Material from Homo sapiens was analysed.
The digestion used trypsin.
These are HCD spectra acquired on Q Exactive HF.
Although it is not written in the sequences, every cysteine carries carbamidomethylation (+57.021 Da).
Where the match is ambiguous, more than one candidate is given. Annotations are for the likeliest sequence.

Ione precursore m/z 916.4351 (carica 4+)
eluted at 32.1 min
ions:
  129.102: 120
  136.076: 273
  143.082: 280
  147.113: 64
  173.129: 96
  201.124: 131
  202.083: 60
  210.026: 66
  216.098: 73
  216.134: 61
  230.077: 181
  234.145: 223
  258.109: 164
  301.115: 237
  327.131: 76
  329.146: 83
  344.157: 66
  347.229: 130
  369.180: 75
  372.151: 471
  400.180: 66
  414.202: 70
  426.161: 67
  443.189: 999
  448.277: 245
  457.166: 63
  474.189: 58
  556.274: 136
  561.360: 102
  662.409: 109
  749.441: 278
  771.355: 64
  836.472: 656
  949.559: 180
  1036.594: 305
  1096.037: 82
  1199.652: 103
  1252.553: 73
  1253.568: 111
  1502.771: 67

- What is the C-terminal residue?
  Lysine, i.e. K.

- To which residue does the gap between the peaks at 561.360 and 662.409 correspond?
  The peaks are 101.049 apart, matching threonine (T) with residue mass 101.048.

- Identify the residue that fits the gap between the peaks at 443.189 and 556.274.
  For a gap of 113.085, the match is leucine or isoleucine (L/I), with residue mass 113.084.

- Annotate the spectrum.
  147.113,y1+
234.145,y2+
347.229,y3+
448.277,y4+
561.360,y5+
662.409,y6+
749.441,y7+
836.472,y8+
949.559,y9+
1036.594,y10+
1199.652,y11+
1502.771,y14+
1096.037,y20++
143.082,b1+
258.109,b2+
372.151,b3+
443.189,b4+
556.274,b5+
129.102,y1-H2O+
216.134,y2-H2O+
426.161,b4-NH3+
344.157,a3+
173.129,internal-VT-CO
201.124,internal-VT
202.083,internal-NS
216.098,internal-QS
230.077,internal-DN
301.115,internal-DNA
414.202,internal-DNAL
136.076,Y immonium

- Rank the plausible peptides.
  [Carbamyl]-VDNALQSGNSQESVTEQDSKDSTYSLSSTLTLSK - 90%

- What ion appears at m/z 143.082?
  Ion: b1+. m/z: 143.082. Corresponds to the first residue (V), charge 1+.

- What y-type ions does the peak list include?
  y1, y2, y3, y4, y5, y6, y7, y8, y9, y10, y11, y14 and y20.

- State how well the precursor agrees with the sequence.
  By calculation the m/z is 916.4342, which means an error of +0.9 ppm.

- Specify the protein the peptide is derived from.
  Immunoglobulin kappa constant (IGKC, P01834), residues 43 to 76 (shared; other genes: 1).